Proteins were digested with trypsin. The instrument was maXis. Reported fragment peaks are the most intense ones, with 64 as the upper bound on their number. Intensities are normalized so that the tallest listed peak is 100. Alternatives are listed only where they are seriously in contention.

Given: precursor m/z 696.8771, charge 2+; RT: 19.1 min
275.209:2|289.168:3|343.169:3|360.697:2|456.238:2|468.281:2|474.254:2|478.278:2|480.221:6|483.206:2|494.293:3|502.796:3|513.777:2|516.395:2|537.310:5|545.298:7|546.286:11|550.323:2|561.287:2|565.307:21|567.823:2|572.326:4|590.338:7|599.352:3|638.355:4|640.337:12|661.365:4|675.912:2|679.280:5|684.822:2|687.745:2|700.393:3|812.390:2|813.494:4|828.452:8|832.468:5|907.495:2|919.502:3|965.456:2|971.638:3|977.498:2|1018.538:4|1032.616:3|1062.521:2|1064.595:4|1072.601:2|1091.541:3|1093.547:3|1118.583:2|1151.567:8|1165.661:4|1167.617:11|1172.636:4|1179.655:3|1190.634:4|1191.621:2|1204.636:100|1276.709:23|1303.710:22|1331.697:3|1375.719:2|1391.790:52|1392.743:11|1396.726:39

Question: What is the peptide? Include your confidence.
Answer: IKGEHPGLSIGDVA (confidence 99%)

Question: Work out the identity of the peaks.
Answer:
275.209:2 [?]|289.168:3 [?]|343.169:3 [?]|360.697:2 [?]|456.238:2 [y5-18]|468.281:2 [int PGLSI]|474.254:2 [y5]|478.278:2 [?]|480.221:6 [?]|483.206:2 [?]|494.293:3 [?]|502.796:3 [?]|513.777:2 [?]|516.395:2 [?]|537.310:5 [?]|545.298:7 [b11^2+]|546.286:11 [?]|550.323:2 [?]|561.287:2 [y6]|565.307:21 [b5]|567.823:2 [?]|572.326:4 [?]|590.338:7 [?]|599.352:3 [?]|638.355:4 [?]|640.337:12 [y13^2+]|661.365:4 [?]|675.912:2 [?]|679.280:5 [?]|684.822:2 [?]|687.745:2 [?]|700.393:3 [?]|812.390:2 [?]|813.494:4 [?]|828.452:8 [y9]|832.468:5 [b8]|907.495:2 [?]|919.502:3 [b9]|965.456:2 [?]|971.638:3 [?]|977.498:2 [?]|1018.538:4 [?]|1032.616:3 [?]|1062.521:2 [?]|1064.595:4 [?]|1072.601:2 [?]|1091.541:3 [?]|1093.547:3 [?]|1118.583:2 [?]|1151.567:8 [y12]|1165.661:4 [?]|1167.617:11 [?]|1172.636:4 [?]|1179.655:3 [?]|1190.634:4 [?]|1191.621:2 [?]|1204.636:100 [b12]|1276.709:23 [?]|1303.710:22 [b13]|1331.697:3 [?]|1375.719:2 [?]|1391.790:52 [?]|1392.743:11 [p]|1396.726:39 [?]

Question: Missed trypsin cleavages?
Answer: Missed sites: 1, after K2.

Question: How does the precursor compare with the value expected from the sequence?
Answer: The expected m/z is 696.8777, making the error -0.9 ppm.

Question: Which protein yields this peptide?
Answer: High mobility group protein B1 (HMGB1, P09429), residues 113 to 126 (other genes whose proteins hold it: 1).